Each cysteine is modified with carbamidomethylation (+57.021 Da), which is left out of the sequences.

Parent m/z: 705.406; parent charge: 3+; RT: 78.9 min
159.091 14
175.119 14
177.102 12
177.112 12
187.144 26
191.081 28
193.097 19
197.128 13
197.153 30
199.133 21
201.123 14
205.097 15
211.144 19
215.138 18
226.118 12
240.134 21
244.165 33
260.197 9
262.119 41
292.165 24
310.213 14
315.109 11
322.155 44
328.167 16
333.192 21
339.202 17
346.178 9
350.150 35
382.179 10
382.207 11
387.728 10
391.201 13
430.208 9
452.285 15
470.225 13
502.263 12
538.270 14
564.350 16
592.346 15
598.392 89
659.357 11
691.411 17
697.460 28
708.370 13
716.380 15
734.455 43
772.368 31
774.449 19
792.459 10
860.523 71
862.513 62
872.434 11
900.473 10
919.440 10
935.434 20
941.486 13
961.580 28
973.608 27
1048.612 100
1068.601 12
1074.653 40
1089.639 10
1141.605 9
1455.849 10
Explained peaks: 260.20 y2, 598.39 y6, 697.46 y7, 860.52 y8, 973.61 y9, 1074.65 y10, 1455.85 y14, 350.15 b2, 659.36 b5, 716.38 b6, 941.49 b8, 1141.61 b10, 691.41 y13-NH3^2+, 322.16 a2, 240.13 PAA internal, 310.21 PLV internal, 339.20 VPAA internal, 382.21 VGPQ internal, 452.29 PAAVL internal, 592.35 PLVGPQ internal, 159.09 immonium W
Rank 1: YWPLVGPQVTLYVPAAVLK - 99%
Modified residues: none; Chemical formula: C105H160N22O24; Explained intensity: 37%; Bonds covered: 10 of 18; Protein's organism: Drosophila melanogaster; Order not fixed by the main ion series: Y1-W2, P3-V5, P7-Q8, P14-V17, L18-K19
Likely co-fragmented peptide: GFGVSVQGIIIYR (2+), giving 175.12 y1, 205.10 b2, 262.12 b3, 564.35 y4, 734.46 y6, 862.51 y7, 961.58 y8, 1048.61 y9

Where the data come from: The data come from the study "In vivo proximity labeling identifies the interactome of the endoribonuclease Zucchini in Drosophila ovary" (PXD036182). This one is from Drosophila melanogaster. The digest was prepared with trypsin. Instrument = Orbitrap Eclipse; fragmentation = HCD.